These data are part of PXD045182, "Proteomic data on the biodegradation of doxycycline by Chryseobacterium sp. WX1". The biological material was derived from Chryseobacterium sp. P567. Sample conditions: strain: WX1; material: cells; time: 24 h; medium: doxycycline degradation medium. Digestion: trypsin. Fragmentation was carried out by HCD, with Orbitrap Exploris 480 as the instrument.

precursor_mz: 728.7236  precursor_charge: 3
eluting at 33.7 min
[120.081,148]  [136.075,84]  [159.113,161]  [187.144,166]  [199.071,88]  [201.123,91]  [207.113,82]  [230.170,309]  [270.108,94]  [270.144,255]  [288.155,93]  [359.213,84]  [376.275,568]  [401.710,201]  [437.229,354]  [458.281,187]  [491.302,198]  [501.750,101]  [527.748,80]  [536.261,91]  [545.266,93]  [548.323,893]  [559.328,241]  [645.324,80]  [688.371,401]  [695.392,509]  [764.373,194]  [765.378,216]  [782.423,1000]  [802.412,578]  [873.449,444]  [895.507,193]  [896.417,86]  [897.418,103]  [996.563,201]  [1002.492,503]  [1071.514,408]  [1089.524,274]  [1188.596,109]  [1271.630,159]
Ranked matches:
- [+229.1629]-EVTENAESVTISFGDK[+229.1629] | 90%
Elemental formula: C89[13C]8H156N20[15N]2O34; Mass error: +5.8 ppm; Explained intensity: 78%; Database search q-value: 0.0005; Observed mass: 2183.149 Da
Annotated peaks: 782.423: y5, 548.323: y3, 802.412: b5, 376.275: y1, 695.392: y4, 1002.492: b7, 873.449: b6, 1071.514: b8-18, 688.371: b4, 230.170: whole tag, 1089.524: b8, 270.144: SVT-18 internal, 559.328: b3, 996.563: y7, 491.302: y2, 895.507: y6, 458.281: b2, 1271.630: b10-18, 120.081: imm F, 1188.596: b9, 288.155: SVT internal, 201.123: VT internal, 359.213: b1